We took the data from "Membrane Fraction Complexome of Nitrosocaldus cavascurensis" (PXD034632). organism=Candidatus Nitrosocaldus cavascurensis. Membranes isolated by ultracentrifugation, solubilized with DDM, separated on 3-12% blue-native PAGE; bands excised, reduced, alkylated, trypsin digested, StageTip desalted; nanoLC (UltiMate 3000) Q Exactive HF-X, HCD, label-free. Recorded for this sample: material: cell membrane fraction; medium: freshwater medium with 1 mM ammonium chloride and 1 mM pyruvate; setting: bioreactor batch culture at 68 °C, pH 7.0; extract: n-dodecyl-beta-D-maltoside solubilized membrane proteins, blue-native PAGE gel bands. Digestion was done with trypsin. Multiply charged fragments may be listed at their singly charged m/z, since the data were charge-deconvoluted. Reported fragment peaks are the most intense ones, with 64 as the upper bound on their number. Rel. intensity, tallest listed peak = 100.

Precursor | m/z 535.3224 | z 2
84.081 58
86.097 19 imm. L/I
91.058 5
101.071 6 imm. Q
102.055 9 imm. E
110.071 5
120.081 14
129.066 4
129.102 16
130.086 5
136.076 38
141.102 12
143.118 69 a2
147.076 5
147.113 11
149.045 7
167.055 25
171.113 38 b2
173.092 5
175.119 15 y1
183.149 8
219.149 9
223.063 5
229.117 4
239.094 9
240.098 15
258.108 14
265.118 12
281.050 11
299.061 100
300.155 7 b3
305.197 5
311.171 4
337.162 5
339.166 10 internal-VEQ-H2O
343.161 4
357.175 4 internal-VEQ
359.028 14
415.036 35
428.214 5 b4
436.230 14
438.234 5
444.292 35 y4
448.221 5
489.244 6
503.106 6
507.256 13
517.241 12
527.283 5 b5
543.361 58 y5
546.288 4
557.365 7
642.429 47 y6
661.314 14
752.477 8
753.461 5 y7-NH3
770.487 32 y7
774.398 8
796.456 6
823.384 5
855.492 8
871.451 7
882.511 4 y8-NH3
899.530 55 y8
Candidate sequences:
#1 AVEQVVVGLR, 99%
PTMs: none
Theoretical neutral mass: 1068.6291 Da
Matched intensity: 42%
Bond coverage: 6 of 9
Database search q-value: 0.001
Protein match: Putative Surface associated S-layer protein (NCAV_0187, A0A2K5AP30)
Position in protein: 782-791
Species: Candidatus Nitrosocaldus
Cleavage: one end was not made by the enzyme